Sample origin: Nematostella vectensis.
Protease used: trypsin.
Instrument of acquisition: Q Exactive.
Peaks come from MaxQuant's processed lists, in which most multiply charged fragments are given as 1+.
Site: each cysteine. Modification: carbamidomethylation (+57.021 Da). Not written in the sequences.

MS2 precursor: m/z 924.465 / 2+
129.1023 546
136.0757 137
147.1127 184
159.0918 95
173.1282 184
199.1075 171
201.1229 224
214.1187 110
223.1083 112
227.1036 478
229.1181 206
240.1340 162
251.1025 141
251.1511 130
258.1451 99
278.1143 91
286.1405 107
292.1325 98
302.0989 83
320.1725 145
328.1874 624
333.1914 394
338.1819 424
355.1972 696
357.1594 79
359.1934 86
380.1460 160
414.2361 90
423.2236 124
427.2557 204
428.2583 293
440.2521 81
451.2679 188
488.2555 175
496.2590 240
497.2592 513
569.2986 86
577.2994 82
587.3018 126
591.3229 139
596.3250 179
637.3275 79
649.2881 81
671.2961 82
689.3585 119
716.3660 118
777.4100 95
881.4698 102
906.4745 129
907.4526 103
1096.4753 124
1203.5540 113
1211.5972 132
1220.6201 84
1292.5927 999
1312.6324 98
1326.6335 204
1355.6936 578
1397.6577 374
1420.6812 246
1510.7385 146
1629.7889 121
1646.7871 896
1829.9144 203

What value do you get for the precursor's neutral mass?
Neutral mass = 2 × (m/z − 1.00728) = 1846.915 Da.

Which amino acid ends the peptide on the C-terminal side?
K, that is, lysine.

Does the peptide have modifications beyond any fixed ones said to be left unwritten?
No, nothing to report.

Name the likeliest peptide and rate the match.
LSHLADTTMQDVLFEK, 99%

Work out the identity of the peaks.
129.1023,y_1-H2O
147.1127,y_1
173.1282,a_2
201.1229,b_2
258.1451,y_2-H2O
320.1725,b_3-H2O
328.1874,int(DVL)
338.1819,b_3
423.2236,y_3
451.2679,b_4
637.3275,b_6
1211.5972,y_10
1312.6324,b_12
1326.6335,y_11
1397.6577,y_12
1510.7385,y_13
1629.7889,y_14-H2O

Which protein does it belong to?
Uncharacterized protein (NEMVEDRAFT_v1g201631, A7RSW1), residues 163 to 178 (other genes whose proteins hold it: 4).

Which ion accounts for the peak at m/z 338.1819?
At m/z 338.1819 the ion is b_3, which denotes the first 3 residues (LSH), charge 1+.

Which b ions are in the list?
b2, b3, b4, b6 and b12.